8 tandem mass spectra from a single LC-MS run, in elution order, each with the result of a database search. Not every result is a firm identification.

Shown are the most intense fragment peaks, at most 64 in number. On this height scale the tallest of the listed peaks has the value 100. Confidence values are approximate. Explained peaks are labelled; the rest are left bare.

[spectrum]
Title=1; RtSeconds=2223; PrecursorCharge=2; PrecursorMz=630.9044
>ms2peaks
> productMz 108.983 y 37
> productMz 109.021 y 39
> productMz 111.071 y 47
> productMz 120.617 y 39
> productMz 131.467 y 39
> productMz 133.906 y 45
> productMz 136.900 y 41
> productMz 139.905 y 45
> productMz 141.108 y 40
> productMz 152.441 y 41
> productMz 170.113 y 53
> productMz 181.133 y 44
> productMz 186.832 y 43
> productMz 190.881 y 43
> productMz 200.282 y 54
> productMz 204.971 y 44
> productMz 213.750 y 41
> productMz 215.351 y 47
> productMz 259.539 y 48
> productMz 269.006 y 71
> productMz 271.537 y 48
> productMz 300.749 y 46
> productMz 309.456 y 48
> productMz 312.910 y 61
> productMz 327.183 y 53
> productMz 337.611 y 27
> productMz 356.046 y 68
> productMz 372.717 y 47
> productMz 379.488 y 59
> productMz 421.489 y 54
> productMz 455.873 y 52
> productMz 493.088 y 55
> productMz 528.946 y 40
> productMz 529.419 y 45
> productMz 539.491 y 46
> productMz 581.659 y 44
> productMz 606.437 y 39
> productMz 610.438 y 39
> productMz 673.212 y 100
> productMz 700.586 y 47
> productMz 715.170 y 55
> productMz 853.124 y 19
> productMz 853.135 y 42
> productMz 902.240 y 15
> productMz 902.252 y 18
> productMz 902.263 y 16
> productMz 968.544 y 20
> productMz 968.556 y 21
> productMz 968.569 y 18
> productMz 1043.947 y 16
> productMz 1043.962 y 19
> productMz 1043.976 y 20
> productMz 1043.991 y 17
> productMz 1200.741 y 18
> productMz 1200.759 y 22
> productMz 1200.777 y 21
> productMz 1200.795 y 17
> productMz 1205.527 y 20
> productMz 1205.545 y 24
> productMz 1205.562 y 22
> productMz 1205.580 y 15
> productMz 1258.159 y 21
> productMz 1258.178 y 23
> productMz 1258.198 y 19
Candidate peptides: no confident match

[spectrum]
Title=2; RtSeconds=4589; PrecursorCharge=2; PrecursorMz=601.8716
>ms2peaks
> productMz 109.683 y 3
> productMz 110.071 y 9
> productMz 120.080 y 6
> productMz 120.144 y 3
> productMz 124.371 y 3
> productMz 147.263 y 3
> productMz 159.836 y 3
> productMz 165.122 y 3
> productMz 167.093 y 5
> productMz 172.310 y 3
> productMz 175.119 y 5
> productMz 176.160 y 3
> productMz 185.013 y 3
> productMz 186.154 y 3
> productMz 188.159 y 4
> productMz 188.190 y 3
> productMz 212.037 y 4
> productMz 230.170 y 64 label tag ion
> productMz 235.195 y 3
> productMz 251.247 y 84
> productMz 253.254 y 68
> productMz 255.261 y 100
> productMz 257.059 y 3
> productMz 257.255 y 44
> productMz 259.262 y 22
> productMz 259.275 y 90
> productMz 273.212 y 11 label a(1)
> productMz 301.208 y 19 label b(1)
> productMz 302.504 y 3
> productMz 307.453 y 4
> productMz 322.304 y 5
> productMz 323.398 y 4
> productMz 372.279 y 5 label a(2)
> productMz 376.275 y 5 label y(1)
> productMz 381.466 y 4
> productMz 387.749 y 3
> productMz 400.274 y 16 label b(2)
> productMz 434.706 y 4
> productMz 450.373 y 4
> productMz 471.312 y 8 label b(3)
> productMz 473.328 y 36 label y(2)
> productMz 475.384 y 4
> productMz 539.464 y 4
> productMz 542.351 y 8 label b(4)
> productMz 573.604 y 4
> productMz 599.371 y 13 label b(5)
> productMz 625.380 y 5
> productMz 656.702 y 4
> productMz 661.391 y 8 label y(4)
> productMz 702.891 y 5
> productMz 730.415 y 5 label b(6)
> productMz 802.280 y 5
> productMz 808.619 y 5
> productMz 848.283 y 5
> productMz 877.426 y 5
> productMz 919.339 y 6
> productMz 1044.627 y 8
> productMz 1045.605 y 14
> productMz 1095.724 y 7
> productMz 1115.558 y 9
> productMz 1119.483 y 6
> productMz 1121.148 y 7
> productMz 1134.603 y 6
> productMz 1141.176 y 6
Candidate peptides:
- [+229.1629]-AVAAGMPK[+229.1629] (confidence 99%)
Explained intensity: 24%

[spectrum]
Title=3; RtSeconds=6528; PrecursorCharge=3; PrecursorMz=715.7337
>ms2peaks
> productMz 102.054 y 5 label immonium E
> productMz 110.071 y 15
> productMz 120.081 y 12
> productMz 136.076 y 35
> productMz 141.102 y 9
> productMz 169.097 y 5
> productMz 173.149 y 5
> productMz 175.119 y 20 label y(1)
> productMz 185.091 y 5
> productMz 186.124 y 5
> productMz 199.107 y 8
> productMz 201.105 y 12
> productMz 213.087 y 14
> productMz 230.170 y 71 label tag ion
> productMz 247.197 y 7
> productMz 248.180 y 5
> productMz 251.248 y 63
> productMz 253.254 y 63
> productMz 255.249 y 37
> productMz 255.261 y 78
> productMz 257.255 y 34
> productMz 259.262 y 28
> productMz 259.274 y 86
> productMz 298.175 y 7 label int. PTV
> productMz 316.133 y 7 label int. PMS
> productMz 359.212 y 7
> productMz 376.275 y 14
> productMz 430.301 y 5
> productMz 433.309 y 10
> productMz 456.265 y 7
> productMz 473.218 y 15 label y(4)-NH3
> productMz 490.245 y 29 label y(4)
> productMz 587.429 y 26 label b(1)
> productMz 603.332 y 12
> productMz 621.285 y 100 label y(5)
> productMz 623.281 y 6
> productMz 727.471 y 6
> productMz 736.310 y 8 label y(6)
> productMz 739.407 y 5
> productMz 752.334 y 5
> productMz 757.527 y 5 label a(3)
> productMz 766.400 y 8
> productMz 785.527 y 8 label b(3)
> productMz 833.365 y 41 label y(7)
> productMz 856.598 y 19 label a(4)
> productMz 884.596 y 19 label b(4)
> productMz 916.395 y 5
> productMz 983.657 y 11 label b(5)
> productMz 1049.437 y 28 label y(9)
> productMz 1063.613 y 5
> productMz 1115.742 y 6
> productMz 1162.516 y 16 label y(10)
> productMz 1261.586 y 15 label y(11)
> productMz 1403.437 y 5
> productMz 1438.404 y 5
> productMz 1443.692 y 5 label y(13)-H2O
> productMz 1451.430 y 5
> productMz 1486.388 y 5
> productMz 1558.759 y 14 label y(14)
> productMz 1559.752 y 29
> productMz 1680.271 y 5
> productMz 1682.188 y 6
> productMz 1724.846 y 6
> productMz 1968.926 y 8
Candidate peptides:
- [+229.1629]-K[+229.1629]PTVVISEPDMPMSR (confidence 99%)
Explained intensity: 40%

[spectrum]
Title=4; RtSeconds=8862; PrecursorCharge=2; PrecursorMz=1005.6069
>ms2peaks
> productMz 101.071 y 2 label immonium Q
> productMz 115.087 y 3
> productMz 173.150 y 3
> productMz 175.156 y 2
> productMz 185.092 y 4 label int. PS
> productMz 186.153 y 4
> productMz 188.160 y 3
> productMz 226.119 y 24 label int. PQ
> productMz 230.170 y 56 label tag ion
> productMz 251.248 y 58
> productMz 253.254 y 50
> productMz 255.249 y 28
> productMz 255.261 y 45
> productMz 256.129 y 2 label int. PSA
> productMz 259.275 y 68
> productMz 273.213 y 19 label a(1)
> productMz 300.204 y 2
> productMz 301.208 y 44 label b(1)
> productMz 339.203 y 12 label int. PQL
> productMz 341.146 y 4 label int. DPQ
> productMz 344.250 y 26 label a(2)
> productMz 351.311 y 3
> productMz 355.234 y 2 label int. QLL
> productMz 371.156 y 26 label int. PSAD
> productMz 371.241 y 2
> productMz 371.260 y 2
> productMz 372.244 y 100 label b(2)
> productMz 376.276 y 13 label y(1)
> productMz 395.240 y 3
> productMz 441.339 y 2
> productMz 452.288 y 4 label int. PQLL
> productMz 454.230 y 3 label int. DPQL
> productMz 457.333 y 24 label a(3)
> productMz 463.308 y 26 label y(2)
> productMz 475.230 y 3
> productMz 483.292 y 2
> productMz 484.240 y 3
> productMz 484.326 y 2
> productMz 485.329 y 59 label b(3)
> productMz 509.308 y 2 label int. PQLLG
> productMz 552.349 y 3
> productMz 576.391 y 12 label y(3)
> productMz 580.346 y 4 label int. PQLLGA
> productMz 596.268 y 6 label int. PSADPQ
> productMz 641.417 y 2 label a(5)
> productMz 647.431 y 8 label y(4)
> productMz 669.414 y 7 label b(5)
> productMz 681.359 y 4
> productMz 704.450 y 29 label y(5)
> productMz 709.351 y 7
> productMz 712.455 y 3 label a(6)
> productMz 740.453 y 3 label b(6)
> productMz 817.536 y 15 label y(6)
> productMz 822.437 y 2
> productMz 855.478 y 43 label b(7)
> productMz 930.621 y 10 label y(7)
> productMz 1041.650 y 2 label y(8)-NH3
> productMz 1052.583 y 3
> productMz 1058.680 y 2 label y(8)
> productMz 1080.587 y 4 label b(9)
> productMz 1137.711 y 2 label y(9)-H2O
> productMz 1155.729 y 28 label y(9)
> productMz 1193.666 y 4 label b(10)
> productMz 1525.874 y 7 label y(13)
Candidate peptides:
- [+229.1629]-AALPSADPQLLGAISK[+229.1629] (confidence 99%)
Explained intensity: 68%

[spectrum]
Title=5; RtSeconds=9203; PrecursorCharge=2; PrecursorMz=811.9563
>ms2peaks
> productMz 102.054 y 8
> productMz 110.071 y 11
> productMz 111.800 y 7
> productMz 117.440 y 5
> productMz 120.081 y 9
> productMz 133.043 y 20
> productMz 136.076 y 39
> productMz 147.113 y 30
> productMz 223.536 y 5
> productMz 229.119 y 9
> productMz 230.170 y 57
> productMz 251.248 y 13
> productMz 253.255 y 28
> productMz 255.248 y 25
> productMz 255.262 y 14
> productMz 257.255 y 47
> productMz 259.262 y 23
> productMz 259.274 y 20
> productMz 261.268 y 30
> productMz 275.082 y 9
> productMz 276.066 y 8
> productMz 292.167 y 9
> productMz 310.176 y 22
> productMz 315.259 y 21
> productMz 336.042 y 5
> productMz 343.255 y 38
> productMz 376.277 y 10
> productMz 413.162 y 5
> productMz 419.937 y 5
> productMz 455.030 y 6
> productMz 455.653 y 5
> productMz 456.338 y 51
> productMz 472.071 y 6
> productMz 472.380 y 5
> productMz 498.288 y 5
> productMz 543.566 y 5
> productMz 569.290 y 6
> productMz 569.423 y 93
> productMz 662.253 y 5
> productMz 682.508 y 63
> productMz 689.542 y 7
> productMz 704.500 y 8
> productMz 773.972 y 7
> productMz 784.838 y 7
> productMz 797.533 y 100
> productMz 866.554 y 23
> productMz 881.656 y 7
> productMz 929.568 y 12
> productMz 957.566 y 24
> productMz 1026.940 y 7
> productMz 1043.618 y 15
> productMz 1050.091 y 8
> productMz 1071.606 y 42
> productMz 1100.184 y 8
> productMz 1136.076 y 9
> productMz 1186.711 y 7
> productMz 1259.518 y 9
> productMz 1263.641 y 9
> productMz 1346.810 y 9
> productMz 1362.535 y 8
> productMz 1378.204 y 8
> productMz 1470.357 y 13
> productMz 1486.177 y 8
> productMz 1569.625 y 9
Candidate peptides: unassigned

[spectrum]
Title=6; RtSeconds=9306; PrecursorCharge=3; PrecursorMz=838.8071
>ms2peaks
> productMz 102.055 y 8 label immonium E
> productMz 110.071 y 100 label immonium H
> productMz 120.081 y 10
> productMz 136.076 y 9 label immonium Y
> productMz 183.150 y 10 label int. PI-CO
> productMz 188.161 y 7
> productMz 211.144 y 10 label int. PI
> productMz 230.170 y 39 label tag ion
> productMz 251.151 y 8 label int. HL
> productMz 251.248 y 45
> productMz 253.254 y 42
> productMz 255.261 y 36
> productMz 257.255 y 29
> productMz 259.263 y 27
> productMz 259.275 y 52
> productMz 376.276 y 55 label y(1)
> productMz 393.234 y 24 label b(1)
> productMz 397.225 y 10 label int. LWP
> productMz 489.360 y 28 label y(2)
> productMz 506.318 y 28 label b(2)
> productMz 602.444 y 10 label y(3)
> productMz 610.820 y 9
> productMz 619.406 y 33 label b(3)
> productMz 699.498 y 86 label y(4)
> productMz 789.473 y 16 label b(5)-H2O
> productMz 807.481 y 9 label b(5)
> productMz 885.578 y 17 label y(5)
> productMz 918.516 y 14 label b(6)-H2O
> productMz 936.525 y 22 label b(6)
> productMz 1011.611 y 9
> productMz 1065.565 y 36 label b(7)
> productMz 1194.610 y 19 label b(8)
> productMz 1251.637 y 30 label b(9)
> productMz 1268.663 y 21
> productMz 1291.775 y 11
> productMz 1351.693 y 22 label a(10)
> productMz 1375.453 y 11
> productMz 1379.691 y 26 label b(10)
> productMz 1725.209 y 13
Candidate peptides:
- [+229.1629]-YIISTEEEGQHLWPIIK[+229.1629] (confidence 99%)
Explained intensity: 67%

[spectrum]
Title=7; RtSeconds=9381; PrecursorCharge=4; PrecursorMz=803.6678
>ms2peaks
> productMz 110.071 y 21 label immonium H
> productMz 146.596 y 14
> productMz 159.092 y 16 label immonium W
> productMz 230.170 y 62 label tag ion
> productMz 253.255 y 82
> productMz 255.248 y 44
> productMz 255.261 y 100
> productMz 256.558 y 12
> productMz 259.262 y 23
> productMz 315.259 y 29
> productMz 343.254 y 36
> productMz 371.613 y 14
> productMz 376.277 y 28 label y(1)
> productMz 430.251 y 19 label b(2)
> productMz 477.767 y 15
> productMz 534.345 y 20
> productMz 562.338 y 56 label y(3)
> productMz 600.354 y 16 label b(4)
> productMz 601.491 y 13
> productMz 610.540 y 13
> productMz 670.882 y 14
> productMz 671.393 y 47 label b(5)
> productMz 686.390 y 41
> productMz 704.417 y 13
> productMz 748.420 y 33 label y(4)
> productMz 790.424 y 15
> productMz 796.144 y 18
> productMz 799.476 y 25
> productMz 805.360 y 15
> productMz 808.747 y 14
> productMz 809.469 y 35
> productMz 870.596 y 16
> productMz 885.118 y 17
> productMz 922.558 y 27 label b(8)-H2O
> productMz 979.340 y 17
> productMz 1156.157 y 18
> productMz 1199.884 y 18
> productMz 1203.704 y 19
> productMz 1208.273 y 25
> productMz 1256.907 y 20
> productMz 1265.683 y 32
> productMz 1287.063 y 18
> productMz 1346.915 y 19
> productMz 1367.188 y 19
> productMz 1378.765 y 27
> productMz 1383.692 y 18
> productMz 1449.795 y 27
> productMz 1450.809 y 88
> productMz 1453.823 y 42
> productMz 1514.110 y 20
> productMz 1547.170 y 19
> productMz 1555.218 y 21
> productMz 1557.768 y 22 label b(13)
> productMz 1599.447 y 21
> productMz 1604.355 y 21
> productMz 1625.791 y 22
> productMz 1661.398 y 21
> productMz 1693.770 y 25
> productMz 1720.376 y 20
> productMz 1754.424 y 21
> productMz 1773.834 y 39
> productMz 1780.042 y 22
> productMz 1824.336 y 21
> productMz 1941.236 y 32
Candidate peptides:
- [+229.1629]-AEAVAVVADSDWNHLQSSTPGVWEGK[+229.1629] (confidence 90%)
Explained intensity: 20%

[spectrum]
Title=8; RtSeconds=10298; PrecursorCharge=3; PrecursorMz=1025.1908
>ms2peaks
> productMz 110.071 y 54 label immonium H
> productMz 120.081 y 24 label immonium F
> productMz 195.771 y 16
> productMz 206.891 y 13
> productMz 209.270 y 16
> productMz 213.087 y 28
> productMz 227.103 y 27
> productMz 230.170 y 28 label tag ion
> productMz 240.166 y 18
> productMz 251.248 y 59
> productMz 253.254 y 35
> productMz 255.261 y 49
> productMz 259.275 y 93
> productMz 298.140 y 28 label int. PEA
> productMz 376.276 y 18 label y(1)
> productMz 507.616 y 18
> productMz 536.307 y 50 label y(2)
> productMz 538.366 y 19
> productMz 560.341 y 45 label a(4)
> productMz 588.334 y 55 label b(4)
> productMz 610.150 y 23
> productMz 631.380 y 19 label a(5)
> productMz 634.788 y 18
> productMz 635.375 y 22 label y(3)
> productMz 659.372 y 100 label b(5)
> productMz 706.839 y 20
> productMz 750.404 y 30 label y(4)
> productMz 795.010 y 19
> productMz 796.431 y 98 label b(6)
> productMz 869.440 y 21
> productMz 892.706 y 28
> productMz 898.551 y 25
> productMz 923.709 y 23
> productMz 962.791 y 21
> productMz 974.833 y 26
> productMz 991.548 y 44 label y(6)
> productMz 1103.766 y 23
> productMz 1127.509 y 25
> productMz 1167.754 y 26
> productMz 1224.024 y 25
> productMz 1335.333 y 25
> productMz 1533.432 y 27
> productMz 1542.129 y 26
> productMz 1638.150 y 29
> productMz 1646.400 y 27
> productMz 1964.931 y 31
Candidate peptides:
- [+229.1629]-GGPFAHPDFEPSPEALGFLQDVC[+57.0215]K[+229.1629] (confidence 90%)
Explained intensity: 41%

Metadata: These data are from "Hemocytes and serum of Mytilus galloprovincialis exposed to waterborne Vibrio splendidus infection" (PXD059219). Organism: Mytilus galloprovincialis. Sample conditions: run type: fraction series; material: hemocytes; tmt mix: 5 control and 5 Vibrio splendidus infected pools; fraction: high pH fraction 6. Peptides were generated by digestion with trypsin. Instrument | LTQ Orbitrap Elite.